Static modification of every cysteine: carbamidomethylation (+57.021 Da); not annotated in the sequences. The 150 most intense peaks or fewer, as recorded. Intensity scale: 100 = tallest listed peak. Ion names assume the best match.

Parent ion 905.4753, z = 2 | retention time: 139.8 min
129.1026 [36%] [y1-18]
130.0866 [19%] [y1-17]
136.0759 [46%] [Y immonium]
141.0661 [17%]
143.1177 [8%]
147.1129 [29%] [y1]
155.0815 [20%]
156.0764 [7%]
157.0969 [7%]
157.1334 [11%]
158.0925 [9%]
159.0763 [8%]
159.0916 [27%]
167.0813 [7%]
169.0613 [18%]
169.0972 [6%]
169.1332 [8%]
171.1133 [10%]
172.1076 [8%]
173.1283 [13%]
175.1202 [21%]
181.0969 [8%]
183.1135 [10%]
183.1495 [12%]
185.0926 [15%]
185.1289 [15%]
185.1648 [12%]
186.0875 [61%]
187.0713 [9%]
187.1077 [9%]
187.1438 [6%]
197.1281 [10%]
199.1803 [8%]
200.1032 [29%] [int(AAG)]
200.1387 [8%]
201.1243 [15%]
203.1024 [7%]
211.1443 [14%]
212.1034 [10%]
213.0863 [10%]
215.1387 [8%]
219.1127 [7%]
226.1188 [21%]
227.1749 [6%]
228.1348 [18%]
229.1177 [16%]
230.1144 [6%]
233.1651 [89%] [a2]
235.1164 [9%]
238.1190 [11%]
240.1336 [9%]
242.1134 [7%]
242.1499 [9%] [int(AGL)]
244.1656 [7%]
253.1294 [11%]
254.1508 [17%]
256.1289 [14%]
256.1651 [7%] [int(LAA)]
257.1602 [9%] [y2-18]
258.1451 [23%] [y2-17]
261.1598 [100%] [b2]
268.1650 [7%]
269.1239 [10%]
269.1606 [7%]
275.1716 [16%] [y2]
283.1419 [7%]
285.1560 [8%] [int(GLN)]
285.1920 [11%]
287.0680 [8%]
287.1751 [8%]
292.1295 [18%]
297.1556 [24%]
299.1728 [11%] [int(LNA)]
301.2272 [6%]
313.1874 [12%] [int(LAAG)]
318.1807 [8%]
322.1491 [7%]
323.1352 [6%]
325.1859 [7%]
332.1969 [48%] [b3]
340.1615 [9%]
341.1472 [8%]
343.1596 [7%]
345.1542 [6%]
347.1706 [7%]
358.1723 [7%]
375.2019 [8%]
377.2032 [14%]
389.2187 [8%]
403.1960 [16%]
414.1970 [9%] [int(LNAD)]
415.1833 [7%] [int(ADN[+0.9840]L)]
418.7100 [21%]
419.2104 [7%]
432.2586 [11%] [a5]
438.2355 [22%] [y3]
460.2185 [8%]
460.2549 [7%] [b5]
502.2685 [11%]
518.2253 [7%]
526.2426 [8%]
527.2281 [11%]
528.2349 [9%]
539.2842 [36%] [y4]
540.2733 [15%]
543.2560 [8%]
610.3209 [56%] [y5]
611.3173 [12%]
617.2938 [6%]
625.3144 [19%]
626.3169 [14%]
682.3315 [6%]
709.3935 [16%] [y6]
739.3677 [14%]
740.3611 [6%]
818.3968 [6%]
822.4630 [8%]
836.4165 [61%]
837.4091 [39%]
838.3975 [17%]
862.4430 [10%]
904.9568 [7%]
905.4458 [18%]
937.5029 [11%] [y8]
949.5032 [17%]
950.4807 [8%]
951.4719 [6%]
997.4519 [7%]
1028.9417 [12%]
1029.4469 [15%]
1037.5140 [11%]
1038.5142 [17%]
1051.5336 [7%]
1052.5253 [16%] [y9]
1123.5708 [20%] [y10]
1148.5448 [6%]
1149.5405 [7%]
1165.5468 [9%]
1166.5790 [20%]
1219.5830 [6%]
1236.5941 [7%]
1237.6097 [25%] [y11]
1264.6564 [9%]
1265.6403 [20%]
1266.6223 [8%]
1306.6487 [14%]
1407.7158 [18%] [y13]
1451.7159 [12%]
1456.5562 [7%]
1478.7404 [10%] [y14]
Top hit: FLAAGLNADN[+0.9840]LVATYQK (high, 99%)
Modifications: deamidation on N10; Formula: C82H128N20O26; Monoisotopic mass: 1808.9309 Da; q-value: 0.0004; Protein: Large ribosomal subunit protein uL18 (rpl-5, P49405); Location: 225-241; Taxon: Caenorhabditis elegans; Measured neutral mass: 1808.936 Da; Order not fixed by the main ion series: F1-L2, N10-L11

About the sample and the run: Organisms in this study: Caenorhabditis elegans and Homo sapiens. The digesting enzyme was trypsin. Fragmentation: HCD; instrument: Q Exactive HF.